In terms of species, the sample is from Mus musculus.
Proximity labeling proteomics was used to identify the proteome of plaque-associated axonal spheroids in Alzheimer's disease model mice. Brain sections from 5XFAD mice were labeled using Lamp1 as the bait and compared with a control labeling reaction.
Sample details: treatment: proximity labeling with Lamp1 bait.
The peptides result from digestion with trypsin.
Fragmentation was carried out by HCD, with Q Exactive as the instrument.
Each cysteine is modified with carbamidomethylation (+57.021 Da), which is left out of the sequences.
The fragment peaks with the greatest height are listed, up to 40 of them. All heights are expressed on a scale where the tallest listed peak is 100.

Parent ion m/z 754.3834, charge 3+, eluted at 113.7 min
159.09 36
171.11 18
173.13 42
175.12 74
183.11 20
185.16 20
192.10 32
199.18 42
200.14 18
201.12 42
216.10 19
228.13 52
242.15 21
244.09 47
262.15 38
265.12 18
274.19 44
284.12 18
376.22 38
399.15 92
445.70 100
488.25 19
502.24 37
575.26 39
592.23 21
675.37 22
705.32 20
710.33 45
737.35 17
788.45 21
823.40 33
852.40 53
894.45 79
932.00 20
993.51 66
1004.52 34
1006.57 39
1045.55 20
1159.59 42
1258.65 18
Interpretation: PGEDPSLHGIVNEQLEAVTQK
Reliability: 0.90
Other contenders: none in contention
Calculated monoisotopic mass: 2260.1335 Da
Mass error: -2.3 ppm
Intensity explained: 30%
Bonds covered: 9 of 20
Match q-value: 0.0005
Organism: Mus musculus
Residues the ladder does not order: P1-E3, P5-G9, E13-Q14, E16-V18, T19-K21
Peak assignments: 284.12 -> b3 | 376.22 -> y3 | 399.15 -> b4 | 445.70 -> b9(2+) | 502.24 -> b10(2+) | 675.37 -> y6 | 737.35 -> b14(2+) | 788.45 -> y7 | 932.00 -> y17(2+) | 1045.55 -> y9 | 1159.59 -> y10 | 1258.65 -> y11